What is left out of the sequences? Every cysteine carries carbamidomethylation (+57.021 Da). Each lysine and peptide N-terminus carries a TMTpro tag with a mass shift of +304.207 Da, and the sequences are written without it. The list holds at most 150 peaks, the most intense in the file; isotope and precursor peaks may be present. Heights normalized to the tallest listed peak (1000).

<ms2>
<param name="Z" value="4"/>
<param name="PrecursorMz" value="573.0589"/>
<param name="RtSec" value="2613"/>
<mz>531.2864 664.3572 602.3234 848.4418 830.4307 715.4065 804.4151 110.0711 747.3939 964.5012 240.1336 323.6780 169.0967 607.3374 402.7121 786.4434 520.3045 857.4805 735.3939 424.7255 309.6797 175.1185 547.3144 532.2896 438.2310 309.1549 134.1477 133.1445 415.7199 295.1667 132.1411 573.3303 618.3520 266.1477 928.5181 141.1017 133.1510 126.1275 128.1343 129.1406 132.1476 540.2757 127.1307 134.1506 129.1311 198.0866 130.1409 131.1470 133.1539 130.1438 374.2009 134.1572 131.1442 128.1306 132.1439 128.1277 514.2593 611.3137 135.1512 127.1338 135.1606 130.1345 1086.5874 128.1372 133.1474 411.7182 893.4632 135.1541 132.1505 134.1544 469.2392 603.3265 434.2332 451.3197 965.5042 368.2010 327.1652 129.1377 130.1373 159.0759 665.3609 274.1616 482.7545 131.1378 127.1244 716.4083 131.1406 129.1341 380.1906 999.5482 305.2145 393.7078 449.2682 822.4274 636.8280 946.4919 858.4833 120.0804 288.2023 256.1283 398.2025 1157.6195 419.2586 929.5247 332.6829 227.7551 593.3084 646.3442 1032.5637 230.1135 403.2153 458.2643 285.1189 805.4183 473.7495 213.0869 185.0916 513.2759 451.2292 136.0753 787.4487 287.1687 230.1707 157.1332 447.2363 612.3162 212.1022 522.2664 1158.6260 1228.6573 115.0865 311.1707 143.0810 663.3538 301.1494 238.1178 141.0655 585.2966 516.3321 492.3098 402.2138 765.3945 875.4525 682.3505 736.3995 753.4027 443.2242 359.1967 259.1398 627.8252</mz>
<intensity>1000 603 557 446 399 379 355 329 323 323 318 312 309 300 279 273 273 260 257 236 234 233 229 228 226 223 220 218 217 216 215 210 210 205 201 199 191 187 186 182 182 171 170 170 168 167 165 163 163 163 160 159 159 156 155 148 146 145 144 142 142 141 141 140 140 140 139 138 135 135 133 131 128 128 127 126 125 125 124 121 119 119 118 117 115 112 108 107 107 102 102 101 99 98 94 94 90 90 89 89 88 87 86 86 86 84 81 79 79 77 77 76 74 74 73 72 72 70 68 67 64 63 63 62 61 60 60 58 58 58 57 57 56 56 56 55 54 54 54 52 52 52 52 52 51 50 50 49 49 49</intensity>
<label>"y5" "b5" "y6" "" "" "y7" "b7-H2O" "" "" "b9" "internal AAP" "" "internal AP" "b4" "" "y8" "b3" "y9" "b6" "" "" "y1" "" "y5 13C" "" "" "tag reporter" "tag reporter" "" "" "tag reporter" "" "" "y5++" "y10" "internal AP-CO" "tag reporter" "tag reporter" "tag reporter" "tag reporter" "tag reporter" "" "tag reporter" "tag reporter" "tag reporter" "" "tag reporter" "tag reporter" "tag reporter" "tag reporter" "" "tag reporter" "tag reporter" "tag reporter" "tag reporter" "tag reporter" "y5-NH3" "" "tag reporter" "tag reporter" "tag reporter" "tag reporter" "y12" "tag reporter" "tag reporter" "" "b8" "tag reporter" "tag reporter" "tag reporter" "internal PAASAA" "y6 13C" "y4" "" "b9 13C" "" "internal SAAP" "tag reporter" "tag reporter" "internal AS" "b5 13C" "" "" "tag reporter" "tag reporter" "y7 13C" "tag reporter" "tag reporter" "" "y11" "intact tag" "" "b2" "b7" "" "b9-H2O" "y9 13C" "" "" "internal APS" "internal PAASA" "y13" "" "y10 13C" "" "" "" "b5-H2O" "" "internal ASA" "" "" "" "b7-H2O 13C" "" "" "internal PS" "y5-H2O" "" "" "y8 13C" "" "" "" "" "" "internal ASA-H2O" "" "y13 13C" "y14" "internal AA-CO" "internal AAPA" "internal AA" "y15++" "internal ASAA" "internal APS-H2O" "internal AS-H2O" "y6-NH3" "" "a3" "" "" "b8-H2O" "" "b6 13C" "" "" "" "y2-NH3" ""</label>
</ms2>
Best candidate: SGASGASAAPAASAAAALAPSATR
Match confidence: secure
Close rivals: n/a
Elemental formula: C89[13C]7H162N28[15N]2O34
Theoretical neutral mass: 2288.2045 Da
Mass error: +0.9 ppm
Matched intensity: 67%
Backbone bonds with an ion: 20 of 23
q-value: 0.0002
From protein: Centromere protein V (CENPV, Q7Z7K6)
Location: 18-41

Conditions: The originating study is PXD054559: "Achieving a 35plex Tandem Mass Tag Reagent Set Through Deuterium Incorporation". In terms of species, the sample is from Homo sapiens. The sample: material: cells. The peptides result from digestion with trypsin. The technique used to fragment the peptides was HCD.